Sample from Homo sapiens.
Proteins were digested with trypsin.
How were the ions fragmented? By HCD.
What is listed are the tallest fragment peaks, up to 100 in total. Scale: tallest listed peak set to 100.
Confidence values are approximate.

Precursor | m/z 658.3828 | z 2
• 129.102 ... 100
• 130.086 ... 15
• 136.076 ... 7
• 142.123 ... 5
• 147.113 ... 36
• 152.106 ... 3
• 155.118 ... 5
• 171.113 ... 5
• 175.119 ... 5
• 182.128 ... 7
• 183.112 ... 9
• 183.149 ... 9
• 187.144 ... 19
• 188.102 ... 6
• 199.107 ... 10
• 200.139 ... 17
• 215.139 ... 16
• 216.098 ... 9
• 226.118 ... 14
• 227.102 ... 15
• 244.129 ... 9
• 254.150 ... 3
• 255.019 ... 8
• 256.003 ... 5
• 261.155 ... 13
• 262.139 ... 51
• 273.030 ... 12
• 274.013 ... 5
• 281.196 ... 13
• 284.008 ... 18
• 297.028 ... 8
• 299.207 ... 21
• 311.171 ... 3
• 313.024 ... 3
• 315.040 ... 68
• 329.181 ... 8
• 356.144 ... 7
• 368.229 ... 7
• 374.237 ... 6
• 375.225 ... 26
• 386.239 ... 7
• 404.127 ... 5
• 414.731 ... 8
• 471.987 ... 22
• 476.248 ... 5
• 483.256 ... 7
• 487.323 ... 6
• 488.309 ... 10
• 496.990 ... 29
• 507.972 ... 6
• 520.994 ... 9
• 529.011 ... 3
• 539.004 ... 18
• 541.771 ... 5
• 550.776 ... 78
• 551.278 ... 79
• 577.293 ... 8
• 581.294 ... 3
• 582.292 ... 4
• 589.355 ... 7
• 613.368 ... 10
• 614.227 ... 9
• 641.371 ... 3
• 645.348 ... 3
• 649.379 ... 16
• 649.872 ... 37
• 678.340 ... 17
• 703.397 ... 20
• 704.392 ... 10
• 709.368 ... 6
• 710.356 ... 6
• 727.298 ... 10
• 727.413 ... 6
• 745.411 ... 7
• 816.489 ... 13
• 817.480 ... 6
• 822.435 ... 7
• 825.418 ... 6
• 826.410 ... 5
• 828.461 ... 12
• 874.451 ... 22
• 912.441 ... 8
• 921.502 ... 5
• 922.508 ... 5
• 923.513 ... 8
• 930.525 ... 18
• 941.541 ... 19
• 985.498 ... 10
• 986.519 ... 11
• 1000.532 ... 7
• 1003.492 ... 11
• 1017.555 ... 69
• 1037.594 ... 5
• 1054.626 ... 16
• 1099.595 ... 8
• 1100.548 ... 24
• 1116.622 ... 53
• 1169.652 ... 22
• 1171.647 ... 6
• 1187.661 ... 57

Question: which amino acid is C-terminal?
Lysine (K).

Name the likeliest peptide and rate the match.
KAVSNINTLLDK (secure, 99%)

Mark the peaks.
- 129.102: y1-H2O
- 130.086: y1-NH3
- 147.113: y1
- 171.113: AV internal
- 182.128: b2-H2O
- 183.112: b2-NH3
- 187.144: TL-CO internal
- 188.102: NT-CO internal
- 200.139: b2
- 215.139: TL internal
- 216.098: NT internal
- 244.129: y2-H2O
- 262.139: y2
- 281.196: b3-H2O
- 299.207: b3
- 311.171: INT-H2O internal
- 329.181: INT internal
- 368.229: b4-H2O
- 375.225: y3
- 386.239: b4
- 414.731: b8^2+
- 483.256: b5-NH3
- 488.309: y4
- 589.355: y5
- 613.368: b6
- 649.379: precursor-H2O^2+
- 649.872: precursor-NH3^2+
- 703.397: y6
- 727.413: b7
- 816.489: y7
- 828.461: b8
- 930.525: y8
- 941.541: b9
- 1000.532: y9-NH3
- 1017.555: y9
- 1037.594: b10-NH3
- 1054.626: b10
- 1099.595: y10-NH3
- 1116.622: y10
- 1169.652: b11
- 1187.661: y11

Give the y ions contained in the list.
y1, y2, y3, y4, y5, y6, y7, y8, y9, y10 and y11.